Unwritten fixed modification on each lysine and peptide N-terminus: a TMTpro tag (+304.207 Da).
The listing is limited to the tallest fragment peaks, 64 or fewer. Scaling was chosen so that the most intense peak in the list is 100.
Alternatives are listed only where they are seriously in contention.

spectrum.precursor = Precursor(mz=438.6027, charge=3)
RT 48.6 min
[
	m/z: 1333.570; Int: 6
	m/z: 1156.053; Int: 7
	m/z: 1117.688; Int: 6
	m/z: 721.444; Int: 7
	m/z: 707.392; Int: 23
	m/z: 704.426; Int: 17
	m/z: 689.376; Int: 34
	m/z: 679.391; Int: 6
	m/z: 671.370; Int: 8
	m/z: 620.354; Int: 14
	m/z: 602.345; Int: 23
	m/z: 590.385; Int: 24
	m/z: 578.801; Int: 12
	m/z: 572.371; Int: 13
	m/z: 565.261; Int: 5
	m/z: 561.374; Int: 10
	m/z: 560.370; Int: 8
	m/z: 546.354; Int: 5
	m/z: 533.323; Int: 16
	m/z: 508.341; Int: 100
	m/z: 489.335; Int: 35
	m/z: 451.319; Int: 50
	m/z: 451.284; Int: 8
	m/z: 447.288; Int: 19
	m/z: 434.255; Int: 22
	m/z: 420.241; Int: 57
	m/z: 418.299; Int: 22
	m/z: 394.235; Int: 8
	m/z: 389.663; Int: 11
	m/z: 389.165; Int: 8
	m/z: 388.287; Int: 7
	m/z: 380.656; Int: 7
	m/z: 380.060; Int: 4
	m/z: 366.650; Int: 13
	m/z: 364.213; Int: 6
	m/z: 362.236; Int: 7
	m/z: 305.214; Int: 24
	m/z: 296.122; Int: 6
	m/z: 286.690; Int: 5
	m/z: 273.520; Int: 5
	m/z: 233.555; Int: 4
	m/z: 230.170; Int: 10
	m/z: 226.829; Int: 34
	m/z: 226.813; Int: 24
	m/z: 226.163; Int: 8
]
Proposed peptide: DISSVGK
P(correct): 99%
Precursor error: +1.1 ppm
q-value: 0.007
Measured neutral mass: 1312.786 Da
Stretches of unproven order: none
Assignments:
[
	m/z: 1333.570; Int: 6 (unknown)
	m/z: 1156.053; Int: 7 (unknown)
	m/z: 1117.688; Int: 6 (unknown)
	m/z: 721.444; Int: 7 (unknown)
	m/z: 707.392; Int: 23 (b4)
	m/z: 704.426; Int: 17 (unknown)
	m/z: 689.376; Int: 34 (b4-H2O)
	m/z: 679.391; Int: 6 (a4)
	m/z: 671.370; Int: 8 (unknown)
	m/z: 620.354; Int: 14 (b3)
	m/z: 602.345; Int: 23 (b3-H2O)
	m/z: 590.385; Int: 24 (y3-NH3)
	m/z: 578.801; Int: 12 (unknown)
	m/z: 572.371; Int: 13 (unknown)
	m/z: 565.261; Int: 5 (unknown)
	m/z: 561.374; Int: 10 (unknown)
	m/z: 560.370; Int: 8 (unknown)
	m/z: 546.354; Int: 5 (unknown)
	m/z: 533.323; Int: 16 (b2)
	m/z: 508.341; Int: 100 (y2)
	m/z: 489.335; Int: 35 (unknown)
	m/z: 451.319; Int: 50 (y1)
	m/z: 451.284; Int: 8 (unknown)
	m/z: 447.288; Int: 19 (unknown)
	m/z: 434.255; Int: 22 (unknown)
	m/z: 420.241; Int: 57 (b1)
	m/z: 418.299; Int: 22 (unknown)
	m/z: 394.235; Int: 8 (unknown)
	m/z: 389.663; Int: 11 (unknown)
	m/z: 389.165; Int: 8 (unknown)
	m/z: 388.287; Int: 7 (unknown)
	m/z: 380.656; Int: 7 (unknown)
	m/z: 380.060; Int: 4 (unknown)
	m/z: 366.650; Int: 13 (unknown)
	m/z: 364.213; Int: 6 (unknown)
	m/z: 362.236; Int: 7 (unknown)
	m/z: 305.214; Int: 24 (cleaved tag)
	m/z: 296.122; Int: 6 (unknown)
	m/z: 286.690; Int: 5 (unknown)
	m/z: 273.520; Int: 5 (unknown)
	m/z: 233.555; Int: 4 (unknown)
	m/z: 230.170; Int: 10 (unknown)
	m/z: 226.829; Int: 34 (unknown)
	m/z: 226.813; Int: 24 (unknown)
	m/z: 226.163; Int: 8 (y1 2+)
]

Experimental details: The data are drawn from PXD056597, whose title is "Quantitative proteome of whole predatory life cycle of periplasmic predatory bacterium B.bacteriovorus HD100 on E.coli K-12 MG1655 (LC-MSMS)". In terms of species, the sample is from Bdellovibrio bacteriovorus HD100. Digest: trypsin. What were the spectra measured on? Orbitrap Fusion Lumos.